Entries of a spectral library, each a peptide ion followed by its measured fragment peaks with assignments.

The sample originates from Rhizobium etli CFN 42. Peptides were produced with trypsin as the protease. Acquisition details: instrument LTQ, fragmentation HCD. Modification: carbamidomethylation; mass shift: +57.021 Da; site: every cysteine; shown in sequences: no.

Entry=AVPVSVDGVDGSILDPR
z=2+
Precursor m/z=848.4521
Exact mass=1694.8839
110.072 → 3
120.081 → 6
129.111 → 13
130.066 → 1
136.076 → 4
143.118 → 5 a2+
159.092 → 4
165.103 → 2
169.134 → 17 internal-VP-CO
171.113 → 2 b2+
175.119 → 10 y1+
178.265 → 20
187.108 → 1 internal-VS
197.129 → 13 internal-VP
199.181 → 3
201.124 → 2 internal-SI
213.087 → 3 internal-DP
215.140 → 2
216.098 → 2
229.119 → 1 internal-LD
243.134 → 6
245.170 → 2
246.157 → 5
259.109 → 1
266.151 → 4 internal-PVS-H2O
268.166 → 3 b3+
272.172 → 100 y2+
276.135 → 4
284.124 → 3
284.161 → 8 internal-PVS
314.172 → 6
338.184 → 1
341.147 → 2
355.236 → 2
357.225 → 2
365.218 → 5
383.230 → 2 internal-VPVS
387.198 → 2 y3+
419.194 → 2
430.251 → 1
436.258 → 2 b5-H2O+
474.269 → 2
488.322 → 3
498.257 → 7 internal-PVSVD
535.326 → 2 b6-H2O+
537.269 → 2
547.264 → 2
626.353 → 2
638.390 → 3
654.349 → 2
737.457 → 3
741.397 → 2
749.324 → 1
757.423 → 8 y7+
763.396 → 7 y15++
763.899 → 7 y15++ iso1
769.373 → 3
872.452 → 10 y8+
910.386 → 3
947.933 → 2
948.435 → 4
971.520 → 2 y9+
987.040 → 2
992.571 → 2
993.065 → 5
999.500 → 2
1006.999 → 2
1011.441 → 2
1026.566 → 5
1028.538 → 11 y10+
1034.996 → 2
1050.569 → 2
1051.068 → 3
1065.412 → 1
1084.534 → 2
1141.583 → 2
1143.566 → 13 y11+
1158.611 → 4
1174.504 → 2
1212.617 → 2
1237.609 → 2
1242.637 → 5 y12+
1247.667 → 7
1254.624 → 11
1271.557 → 14
1280.673 → 2
1312.681 → 2
1329.668 → 15 y13+
1428.736 → 2 y14+
1483.793 → 1
1525.780 → 2 y15+
1526.787 → 2 y15+ iso1
Est. probability: 0.99

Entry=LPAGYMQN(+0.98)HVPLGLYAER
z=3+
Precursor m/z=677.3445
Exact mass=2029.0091
110.072 → 5 H immonium
120.081 → 8
129.111 → 20
136.076 → 5 Y immonium
141.103 → 3
143.118 → 5
169.098 → 5
171.113 → 5
175.119 → 17 y1+
178.259 → 9
178.269 → 9
183.150 → 17 a2+
185.093 → 3
197.129 → 3
200.104 → 5
211.145 → 10 b2+
213.088 → 4
216.098 → 6
226.119 → 3 internal-PAG
231.098 → 3
233.165 → 7
234.124 → 3
243.135 → 4
245.077 → 3
245.170 → 5
259.093 → 3
261.160 → 3
268.167 → 6 internal-PLG
287.216 → 5
292.130 → 3 internal-AGY
299.172 → 12
317.146 → 3
337.226 → 3
373.229 → 4
376.187 → 3
392.742 → 3
412.257 → 4
436.690 → 7
450.688 → 24
453.210 → 10
459.757 → 19 y8++
486.224 → 3
486.313 → 6
493.233 → 14
500.222 → 6
507.230 → 29 b9++
538.264 → 6 y4+
568.238 → 10
585.382 → 9
634.334 → 3
639.652 → 7 y17+++
651.350 → 3 y5+
655.270 → 26
656.418 → 8
684.405 → 3
688.364 → 7
708.369 → 23 y6+
712.437 → 8
732.276 → 3
756.317 → 20
764.883 → 3 y13++
784.477 → 15
803.314 → 6
821.455 → 9 y7+
831.345 → 4
841.479 → 9
846.921 → 3
851.427 → 3
857.365 → 21
874.926 → 7 y15++
876.394 → 4 b8+
897.564 → 5
900.366 → 6
901.940 → 3 y16-NH3++
902.379 → 4
908.449 → 9
910.444 → 11 y16++
918.506 → 100 y8+
958.976 → 4 y17++
968.398 → 7
972.540 → 4
979.483 → 6
986.407 → 22
999.438 → 6
1011.584 → 7
1013.455 → 10 b9+
1017.577 → 10 y9+
1026.604 → 3
1079.425 → 3
1084.526 → 3 a10+
1091.604 → 3
1094.514 → 16 b10-H2O+
1097.437 → 6
1110.601 → 3
1112.519 → 7 b10+
1115.451 → 16
1154.642 → 3 y10+
1155.641 → 3 y10+ iso1
1228.537 → 6
1269.663 → 5 y11+
Est. probability: 0.90
Not ruled out: LPAGYMQ(+0.98)NHVPLGLYAER (0.05)

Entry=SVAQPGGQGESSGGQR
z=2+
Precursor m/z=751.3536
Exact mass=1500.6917
124.054 → 2
124.059 → 1
159.113 → 16 a2+
175.119 → 3 y1+
178.257 → 4
178.267 → 10
187.108 → 20 b2+
200.103 → 11 internal-AQ
258.146 → 10 b3+
275.172 → 8
327.167 → 2
340.163 → 2 internal-QPGG
386.203 → 5 b4+
417.220 → 1 y4+
504.254 → 1 y5+
526.225 → 1 internal-PGGQGE
550.244 → 3 y12-NH3++
558.756 → 36 y12++
591.288 → 4 y6+
613.781 → 7 y13-H2O++
640.788 → 4
686.350 → 3
687.350 → 36
733.341 → 3
777.350 → 11 y8+
905.413 → 1 y9+
962.428 → 6 y10+
1019.451 → 8 y11+
1098.497 → 2 y12-H2O+
1099.485 → 3 y12-NH3+
1116.505 → 100 y12+
1116.648 → 1
1244.557 → 3 y13+
1315.596 → 4 y14+
Est. probability: 0.99